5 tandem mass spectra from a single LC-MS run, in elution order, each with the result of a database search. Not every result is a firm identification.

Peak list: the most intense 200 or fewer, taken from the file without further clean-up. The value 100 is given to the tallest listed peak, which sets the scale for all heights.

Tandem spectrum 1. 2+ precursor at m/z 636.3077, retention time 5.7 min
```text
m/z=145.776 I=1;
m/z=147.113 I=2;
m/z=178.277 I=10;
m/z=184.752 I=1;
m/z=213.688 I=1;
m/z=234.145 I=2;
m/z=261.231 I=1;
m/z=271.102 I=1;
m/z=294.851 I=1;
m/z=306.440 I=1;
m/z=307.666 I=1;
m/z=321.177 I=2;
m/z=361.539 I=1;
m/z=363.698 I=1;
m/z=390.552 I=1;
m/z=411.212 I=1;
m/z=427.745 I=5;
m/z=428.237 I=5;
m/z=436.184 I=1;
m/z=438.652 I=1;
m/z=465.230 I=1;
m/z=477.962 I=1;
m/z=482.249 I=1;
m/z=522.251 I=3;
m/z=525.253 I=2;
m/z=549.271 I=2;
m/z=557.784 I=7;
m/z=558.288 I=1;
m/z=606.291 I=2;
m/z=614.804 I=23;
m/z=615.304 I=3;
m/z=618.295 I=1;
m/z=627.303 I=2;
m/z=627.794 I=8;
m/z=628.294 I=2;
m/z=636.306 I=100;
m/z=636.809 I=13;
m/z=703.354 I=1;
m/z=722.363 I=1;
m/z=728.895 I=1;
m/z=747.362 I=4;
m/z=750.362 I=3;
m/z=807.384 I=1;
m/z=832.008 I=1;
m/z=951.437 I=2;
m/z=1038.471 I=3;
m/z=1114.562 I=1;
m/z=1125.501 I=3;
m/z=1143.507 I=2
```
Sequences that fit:
#1 [Carbamyl]-NPRNPQGGSSSK (90%)
Explained intensity: 71% | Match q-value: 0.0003 | Protein's organism: Homo sapiens | Stretches of unproven order: P2-R3, P5-Q6, G8-S9
Peak identities: 636.31 (prec(2+)); 636.81 (prec(2+) isotope); 627.79 (prec-NH3(2+)); 557.78 (y11(2+)); 747.36 (y8); 1125.50 (b11); 750.36 (b6); 522.25 (y6); 1038.47 (b10); 147.11 (y1); 525.25 (b4); 234.15 (y2); 628.29 (prec-NH3(2+) isotope); 549.27 (y11-NH3(2+)); 627.30 (prec-H2O(2+)); 951.44 (b9); 321.18 (y3); 411.21 (b3); 558.29 (y11(2+) isotope); 807.38 (b7); 722.36 (a6); 1114.56 (y11); 465.23 (y5)

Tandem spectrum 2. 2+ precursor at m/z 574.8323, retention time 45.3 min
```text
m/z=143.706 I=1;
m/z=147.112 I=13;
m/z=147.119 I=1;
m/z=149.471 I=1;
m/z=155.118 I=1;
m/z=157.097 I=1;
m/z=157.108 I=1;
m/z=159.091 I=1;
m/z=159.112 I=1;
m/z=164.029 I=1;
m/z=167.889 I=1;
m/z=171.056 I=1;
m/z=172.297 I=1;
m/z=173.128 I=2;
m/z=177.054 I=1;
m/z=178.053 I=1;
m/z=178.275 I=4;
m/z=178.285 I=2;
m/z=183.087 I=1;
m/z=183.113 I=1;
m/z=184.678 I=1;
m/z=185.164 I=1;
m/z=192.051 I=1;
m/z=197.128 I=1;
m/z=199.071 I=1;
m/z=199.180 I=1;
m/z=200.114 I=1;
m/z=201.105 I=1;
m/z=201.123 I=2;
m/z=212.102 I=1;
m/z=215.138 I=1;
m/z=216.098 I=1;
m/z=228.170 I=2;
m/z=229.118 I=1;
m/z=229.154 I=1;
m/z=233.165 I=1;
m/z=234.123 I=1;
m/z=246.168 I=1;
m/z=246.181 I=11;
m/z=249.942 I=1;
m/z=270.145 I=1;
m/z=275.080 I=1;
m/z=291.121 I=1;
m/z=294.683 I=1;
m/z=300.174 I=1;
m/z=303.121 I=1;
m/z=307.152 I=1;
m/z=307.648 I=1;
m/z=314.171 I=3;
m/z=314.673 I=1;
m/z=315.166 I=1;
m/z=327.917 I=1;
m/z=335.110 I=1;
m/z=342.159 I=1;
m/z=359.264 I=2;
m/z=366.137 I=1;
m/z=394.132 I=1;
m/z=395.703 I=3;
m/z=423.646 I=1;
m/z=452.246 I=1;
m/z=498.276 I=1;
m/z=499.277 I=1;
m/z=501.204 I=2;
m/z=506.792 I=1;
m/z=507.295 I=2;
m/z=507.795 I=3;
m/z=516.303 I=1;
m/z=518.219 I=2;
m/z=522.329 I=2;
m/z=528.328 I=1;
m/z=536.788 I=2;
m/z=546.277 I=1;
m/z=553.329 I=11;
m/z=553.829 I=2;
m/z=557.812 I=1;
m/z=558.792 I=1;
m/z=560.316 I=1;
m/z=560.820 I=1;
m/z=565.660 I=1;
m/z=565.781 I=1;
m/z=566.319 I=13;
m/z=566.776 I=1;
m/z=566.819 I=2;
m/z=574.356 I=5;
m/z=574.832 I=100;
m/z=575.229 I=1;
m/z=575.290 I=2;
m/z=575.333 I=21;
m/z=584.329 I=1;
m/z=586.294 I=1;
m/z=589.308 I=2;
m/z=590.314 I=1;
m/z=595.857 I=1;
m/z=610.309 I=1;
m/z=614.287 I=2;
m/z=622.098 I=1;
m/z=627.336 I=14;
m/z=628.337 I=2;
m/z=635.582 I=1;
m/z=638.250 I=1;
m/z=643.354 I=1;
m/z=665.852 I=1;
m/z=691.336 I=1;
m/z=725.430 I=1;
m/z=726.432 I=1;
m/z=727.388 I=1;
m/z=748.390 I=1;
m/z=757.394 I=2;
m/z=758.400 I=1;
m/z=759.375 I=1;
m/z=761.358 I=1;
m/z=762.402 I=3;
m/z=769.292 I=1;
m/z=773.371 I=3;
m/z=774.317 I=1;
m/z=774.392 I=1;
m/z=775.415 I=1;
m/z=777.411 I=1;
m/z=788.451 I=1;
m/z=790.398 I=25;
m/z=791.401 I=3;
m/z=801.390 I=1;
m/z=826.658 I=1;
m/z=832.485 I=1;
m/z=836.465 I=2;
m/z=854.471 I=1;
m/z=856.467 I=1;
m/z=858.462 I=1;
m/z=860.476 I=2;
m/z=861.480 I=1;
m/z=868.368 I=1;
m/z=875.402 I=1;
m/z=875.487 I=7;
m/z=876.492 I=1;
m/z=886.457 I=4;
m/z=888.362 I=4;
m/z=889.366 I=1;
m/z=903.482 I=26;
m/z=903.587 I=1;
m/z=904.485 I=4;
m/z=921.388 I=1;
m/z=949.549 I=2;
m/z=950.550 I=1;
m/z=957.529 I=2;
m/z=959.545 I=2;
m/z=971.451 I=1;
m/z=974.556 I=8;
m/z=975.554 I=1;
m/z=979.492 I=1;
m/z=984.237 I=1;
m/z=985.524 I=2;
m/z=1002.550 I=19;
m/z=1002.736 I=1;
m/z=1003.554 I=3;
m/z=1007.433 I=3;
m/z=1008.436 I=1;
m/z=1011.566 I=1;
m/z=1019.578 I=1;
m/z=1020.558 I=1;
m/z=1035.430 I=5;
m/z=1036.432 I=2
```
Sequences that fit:
#1 [Carbamyl]-RLWQYLVK (85%)
Explained intensity: 70% | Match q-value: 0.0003 | Stretches of unproven order: none
Peak identities: 574.83 (prec(2+)); 903.48 (b6); 790.40 (b5); 575.33 (prec(2+) isotope); 1002.55 (b7); 627.34 (b4); 566.32 (prec-NH3(2+)); 147.11 (y1); 246.18 (y2); 974.56 (a7); 875.49 (a6); 886.46 (b6-NH3); 904.49 (b6 isotope); 395.70 (b5(2+)); 791.40 (b5 isotope); 1003.55 (b7 isotope); 314.17 (b4(2+)); 773.37 (b5-NH3); 762.40 (a5); 566.82 (prec-NH3(2+) isotope); 985.52 (b7-NH3); 359.26 (y3); 628.34 (b4 isotope); 522.33 (y4); 836.47 (y6); 228.17 (y2-H2O); 949.55 (y7); 610.31 (b4-NH3); 200.11 (b1); 975.55 (a7 isotope); 499.28 (b3); 159.09 (W immonium); 452.25 (b6(2+)); 876.49 (a6 isotope); 950.55 (y7 isotope); 229.15 (y2-NH3); 314.67 (b4(2+) isotope)

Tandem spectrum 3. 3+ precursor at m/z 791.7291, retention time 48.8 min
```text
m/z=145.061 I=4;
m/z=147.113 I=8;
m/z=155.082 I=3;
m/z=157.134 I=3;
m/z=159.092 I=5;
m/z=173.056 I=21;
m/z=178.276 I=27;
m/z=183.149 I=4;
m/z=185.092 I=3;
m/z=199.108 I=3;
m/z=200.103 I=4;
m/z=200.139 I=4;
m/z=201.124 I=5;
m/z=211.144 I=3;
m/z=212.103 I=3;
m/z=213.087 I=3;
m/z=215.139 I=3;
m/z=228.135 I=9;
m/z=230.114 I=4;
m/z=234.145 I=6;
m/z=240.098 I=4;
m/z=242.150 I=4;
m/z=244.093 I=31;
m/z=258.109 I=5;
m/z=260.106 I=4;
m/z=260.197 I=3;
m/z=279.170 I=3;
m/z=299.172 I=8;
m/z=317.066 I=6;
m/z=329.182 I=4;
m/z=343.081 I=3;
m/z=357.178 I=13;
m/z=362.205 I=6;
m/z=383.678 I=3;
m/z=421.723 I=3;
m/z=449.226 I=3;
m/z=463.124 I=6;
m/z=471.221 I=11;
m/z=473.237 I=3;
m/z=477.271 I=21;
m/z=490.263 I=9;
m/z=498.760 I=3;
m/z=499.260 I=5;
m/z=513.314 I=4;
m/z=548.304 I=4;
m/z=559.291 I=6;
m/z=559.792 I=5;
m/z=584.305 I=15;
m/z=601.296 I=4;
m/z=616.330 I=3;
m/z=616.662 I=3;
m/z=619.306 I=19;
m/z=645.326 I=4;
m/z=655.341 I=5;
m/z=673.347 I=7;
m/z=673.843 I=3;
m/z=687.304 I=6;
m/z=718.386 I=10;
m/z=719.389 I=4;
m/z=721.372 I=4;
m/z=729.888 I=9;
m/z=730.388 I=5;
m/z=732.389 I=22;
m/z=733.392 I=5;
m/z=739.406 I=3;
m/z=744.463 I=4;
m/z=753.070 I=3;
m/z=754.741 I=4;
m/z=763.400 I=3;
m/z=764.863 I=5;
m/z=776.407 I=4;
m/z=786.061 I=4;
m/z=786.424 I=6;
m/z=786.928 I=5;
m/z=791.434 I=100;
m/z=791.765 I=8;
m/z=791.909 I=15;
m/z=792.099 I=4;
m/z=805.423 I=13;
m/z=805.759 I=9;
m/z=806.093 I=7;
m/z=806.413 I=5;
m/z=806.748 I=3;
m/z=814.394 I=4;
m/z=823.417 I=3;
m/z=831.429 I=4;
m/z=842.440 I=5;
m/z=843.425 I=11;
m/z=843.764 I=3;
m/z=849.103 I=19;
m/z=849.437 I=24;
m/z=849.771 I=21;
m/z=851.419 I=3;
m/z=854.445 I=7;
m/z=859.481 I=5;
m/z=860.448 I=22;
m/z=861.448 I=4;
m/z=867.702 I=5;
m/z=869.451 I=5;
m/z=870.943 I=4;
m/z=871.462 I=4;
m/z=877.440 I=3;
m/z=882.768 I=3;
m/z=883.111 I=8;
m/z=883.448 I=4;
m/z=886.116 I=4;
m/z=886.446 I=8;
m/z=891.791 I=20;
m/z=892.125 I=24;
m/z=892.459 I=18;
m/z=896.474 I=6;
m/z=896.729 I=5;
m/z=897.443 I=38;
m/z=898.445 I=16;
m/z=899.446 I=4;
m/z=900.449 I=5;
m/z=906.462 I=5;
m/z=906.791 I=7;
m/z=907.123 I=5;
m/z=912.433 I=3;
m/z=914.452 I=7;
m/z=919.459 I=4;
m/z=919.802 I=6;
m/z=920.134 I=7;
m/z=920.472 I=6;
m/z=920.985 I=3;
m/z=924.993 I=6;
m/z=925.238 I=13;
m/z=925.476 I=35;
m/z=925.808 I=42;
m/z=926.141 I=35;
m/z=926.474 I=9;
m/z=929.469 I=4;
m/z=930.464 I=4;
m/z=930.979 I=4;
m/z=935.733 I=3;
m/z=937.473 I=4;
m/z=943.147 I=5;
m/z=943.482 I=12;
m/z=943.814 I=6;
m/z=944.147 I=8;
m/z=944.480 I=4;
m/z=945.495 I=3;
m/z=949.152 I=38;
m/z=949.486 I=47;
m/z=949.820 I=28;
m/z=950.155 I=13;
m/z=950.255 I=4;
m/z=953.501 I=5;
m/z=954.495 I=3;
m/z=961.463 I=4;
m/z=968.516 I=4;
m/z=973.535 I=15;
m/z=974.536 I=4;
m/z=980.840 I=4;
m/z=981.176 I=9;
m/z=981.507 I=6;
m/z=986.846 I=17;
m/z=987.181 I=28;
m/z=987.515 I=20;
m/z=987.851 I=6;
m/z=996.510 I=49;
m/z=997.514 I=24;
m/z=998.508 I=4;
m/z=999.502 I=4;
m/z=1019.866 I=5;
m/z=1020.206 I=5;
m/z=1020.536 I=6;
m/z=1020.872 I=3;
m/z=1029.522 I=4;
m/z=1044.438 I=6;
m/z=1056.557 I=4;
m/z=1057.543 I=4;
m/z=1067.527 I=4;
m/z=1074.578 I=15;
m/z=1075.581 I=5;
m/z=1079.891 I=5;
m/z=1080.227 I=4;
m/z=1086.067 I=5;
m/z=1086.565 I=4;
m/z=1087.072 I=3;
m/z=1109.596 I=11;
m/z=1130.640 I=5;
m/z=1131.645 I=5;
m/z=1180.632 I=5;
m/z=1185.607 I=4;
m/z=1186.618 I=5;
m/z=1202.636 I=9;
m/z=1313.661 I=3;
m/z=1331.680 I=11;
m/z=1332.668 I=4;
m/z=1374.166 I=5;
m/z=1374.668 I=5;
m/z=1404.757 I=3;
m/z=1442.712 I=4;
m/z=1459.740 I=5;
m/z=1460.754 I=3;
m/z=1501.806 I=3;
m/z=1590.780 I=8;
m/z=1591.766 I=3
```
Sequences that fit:
#1 [Carbamyl]-EALNLAQMQEQTLQLEQQSK (90%)
Explained intensity: 20% | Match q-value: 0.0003 | Protein's organism: Homo sapiens | Stretches of unproven order: none
Peak identities: 244.09 (b2); 860.45 (y7); 732.39 (y6); 173.06 (b1); 619.31 (y5); 584.31 (b5); 1074.58 (y9); 973.54 (y8); 357.18 (b3); 471.22 (b4); 843.43 (y7-NH3); 1331.68 (y11); 490.26 (y4); 1202.64 (y10); 147.11 (y1); 299.17 (internal ALN); 1590.78 (y13); 362.21 (y3); 234.15 (y2); 842.44 (y7-H2O); 1186.62 (y10-NH3 isotope); 1459.74 (y12); 1075.58 (y9 isotope); 733.39 (y6 isotope); 655.34 (b6); 861.45 (y7 isotope); 1185.61 (y10-NH3); 329.18 (a3); 601.30 (y5-H2O); 974.54 (y8 isotope); 786.06 (prec-NH3(3+)); 145.06 (a1); 721.37 (y12-H2O(2+)); 1442.71 (y12-NH3); 1313.66 (y11-H2O); 473.24 (y4-NH3); 1460.75 (y12 isotope); 421.72 (y7-H2O(2+))

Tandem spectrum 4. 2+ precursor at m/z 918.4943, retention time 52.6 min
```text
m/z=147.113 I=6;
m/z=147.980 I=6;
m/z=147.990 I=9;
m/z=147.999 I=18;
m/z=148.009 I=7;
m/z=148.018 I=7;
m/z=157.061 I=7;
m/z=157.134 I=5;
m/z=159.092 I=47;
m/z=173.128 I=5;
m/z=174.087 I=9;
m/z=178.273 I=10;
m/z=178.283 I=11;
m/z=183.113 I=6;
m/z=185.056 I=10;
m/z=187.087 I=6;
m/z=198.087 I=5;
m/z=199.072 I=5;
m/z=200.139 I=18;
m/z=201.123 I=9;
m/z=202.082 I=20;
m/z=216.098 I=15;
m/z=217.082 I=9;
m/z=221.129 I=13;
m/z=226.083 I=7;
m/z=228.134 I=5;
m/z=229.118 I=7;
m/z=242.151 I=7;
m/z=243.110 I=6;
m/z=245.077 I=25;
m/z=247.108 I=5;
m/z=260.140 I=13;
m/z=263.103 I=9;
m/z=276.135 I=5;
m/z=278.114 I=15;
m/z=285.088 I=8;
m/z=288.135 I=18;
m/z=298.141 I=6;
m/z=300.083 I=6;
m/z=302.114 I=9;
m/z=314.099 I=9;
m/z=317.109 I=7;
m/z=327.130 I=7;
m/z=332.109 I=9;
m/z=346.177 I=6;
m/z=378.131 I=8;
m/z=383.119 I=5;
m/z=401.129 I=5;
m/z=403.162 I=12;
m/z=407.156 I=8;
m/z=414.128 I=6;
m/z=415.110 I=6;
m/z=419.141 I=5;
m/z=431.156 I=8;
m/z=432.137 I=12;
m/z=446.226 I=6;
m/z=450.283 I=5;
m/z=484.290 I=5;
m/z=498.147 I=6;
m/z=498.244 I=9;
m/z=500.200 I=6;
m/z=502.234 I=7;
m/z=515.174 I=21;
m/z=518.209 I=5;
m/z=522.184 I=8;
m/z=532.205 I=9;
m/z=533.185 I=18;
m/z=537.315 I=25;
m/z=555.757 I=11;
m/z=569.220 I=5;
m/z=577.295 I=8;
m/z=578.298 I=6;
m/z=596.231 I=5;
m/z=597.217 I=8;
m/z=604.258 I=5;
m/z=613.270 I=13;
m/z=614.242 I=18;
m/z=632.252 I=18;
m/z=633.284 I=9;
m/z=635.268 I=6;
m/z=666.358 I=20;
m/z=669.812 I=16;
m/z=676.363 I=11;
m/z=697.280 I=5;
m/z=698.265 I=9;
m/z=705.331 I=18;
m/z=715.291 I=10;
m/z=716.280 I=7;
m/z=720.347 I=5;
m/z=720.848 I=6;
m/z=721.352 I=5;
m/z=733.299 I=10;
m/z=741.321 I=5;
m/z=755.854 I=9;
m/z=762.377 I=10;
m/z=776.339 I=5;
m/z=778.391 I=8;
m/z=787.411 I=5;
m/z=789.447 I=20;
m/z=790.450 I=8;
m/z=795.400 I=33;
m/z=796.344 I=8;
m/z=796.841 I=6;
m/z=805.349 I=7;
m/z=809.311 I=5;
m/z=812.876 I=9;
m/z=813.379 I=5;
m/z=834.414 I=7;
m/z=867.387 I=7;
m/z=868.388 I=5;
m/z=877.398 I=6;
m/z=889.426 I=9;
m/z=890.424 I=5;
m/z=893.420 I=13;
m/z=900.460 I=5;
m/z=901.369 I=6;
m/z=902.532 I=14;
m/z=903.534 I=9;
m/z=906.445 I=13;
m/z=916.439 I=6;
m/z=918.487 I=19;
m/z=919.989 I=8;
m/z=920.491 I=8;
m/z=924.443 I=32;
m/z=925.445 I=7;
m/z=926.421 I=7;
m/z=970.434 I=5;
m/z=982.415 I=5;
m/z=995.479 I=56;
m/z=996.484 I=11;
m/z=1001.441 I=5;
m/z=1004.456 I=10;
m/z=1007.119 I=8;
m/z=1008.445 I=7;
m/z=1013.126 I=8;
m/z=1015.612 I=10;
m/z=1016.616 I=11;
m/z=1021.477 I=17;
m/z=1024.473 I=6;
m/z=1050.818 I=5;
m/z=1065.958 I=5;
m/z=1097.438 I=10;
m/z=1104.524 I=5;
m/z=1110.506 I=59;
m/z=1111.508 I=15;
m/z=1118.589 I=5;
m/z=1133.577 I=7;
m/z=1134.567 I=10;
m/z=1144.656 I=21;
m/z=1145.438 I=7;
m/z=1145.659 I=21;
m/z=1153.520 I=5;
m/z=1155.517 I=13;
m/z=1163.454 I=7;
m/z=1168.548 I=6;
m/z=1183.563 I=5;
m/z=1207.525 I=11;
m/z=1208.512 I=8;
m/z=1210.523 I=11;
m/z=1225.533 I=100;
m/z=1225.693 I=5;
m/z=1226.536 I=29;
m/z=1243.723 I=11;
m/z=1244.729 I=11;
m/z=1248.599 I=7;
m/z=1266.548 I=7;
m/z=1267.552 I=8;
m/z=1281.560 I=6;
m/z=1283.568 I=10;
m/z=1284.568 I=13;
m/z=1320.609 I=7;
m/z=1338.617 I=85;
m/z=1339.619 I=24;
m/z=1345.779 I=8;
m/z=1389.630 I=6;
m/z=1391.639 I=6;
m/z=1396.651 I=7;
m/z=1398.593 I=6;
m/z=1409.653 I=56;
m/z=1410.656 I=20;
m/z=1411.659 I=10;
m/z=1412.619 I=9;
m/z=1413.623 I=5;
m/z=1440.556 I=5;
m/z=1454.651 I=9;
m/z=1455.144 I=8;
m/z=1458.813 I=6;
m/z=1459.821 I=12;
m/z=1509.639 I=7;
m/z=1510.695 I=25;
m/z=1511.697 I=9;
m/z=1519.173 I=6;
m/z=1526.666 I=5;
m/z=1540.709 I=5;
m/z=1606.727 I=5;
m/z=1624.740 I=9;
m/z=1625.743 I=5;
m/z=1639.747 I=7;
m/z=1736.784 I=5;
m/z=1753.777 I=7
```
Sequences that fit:
#1 TFQN[Deamidated]TVELIIVREVSS (80%)
Peak identities: 1145.66 (y10 isotope); 1144.66 (y10); 789.45 (y7); 918.49 (prec(2+)); 902.53 (y8); 221.13 (a2); 1243.72 (y11); 1244.73 (y11 isotope); 676.36 (y6); 1016.62 (y9 isotope); 1015.61 (y9); 903.53 (y8 isotope); 577.30 (y5); 790.45 (y7 isotope); 916.44 (b8-H2O); 578.30 (y5 isotope)

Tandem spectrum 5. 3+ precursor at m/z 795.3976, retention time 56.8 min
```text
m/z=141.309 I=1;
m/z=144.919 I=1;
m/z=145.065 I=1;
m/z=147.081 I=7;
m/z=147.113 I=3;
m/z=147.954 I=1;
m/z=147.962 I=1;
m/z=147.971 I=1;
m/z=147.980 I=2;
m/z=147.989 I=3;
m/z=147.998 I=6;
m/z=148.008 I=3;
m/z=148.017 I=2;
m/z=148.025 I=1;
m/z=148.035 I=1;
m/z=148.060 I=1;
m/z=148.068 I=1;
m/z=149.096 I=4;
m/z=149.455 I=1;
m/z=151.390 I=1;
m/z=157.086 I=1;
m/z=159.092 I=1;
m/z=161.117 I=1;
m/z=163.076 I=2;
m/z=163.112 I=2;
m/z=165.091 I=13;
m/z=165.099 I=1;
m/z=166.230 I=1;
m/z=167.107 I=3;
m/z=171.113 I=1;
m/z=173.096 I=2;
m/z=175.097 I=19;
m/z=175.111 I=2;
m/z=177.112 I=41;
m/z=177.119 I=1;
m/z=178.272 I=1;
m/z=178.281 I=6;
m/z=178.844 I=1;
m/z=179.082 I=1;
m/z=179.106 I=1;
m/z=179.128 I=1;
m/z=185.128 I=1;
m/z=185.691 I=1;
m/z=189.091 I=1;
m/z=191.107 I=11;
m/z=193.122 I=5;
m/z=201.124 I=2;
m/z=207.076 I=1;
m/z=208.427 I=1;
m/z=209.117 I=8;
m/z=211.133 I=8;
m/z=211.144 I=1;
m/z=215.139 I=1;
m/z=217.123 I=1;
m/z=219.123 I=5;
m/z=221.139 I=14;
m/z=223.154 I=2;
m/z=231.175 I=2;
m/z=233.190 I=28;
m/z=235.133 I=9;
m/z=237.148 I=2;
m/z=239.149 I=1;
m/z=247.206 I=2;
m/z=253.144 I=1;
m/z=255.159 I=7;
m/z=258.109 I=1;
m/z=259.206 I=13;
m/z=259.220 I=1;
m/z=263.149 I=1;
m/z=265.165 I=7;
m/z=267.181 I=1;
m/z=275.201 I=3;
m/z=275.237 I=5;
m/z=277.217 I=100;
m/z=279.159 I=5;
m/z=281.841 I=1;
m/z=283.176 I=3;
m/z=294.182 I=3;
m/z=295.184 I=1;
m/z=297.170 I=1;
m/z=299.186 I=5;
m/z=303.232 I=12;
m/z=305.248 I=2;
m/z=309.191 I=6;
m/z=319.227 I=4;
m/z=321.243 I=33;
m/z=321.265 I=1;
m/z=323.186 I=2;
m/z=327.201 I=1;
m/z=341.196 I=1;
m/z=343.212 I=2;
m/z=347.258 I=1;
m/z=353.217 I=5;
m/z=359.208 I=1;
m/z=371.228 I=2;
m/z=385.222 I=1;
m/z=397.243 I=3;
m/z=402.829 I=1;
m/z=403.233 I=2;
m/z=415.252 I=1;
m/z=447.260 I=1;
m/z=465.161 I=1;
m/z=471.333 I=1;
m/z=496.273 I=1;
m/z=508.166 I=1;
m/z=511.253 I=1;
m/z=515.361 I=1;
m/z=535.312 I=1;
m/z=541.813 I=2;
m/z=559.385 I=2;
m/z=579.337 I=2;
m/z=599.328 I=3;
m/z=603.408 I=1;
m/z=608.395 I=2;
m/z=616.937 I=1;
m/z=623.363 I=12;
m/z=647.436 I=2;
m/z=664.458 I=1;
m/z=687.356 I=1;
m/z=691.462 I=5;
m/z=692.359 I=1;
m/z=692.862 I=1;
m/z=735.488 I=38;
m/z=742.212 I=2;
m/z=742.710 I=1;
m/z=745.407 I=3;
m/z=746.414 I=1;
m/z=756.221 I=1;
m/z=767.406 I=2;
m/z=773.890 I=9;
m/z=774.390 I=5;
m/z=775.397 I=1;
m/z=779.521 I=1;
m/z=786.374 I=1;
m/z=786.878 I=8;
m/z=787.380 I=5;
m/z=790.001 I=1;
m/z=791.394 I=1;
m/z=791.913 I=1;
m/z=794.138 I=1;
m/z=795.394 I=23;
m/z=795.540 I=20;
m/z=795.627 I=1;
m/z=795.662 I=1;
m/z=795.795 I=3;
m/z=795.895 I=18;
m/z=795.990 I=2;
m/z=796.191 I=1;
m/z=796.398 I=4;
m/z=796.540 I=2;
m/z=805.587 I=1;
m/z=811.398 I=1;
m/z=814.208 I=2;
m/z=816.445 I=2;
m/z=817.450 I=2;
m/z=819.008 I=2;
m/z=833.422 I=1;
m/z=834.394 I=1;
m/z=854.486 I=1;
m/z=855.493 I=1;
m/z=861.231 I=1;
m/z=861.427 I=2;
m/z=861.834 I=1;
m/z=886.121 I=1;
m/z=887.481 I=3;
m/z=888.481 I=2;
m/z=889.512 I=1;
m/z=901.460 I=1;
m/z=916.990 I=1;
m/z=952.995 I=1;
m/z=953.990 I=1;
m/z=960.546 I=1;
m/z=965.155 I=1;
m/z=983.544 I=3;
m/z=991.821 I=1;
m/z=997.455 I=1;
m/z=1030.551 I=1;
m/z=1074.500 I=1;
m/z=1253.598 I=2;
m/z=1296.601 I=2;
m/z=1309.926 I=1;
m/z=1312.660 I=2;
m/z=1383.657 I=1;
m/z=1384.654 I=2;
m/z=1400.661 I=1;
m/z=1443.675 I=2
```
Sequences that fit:
#1 IGSGSFGDIYLGTDIAAGEEVAIK as its M+1 isotope (55%)
Peak identities: 745.41 (y7); 983.54 (y10-NH3); 147.11 (y1); 887.48 (y9); 816.45 (y8); 888.48 (y9 isotope); 817.45 (y8 isotope); 834.39 (b9); 997.46 (b10); 746.41 (y7 isotope); 171.11 (b2)

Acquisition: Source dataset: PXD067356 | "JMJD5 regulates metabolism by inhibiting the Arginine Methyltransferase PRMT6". The study covers Homo sapiens and Mus musculus. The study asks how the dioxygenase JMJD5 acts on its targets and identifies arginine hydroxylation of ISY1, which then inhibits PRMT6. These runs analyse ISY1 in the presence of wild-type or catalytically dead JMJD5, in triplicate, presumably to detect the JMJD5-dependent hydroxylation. Sample conditions: genotype: JMJD5 catalytically dead mutant. Enzymatic digestion was performed using trypsin. Spectra were recorded on Orbitrap Fusion Lumos using HCD fragmentation.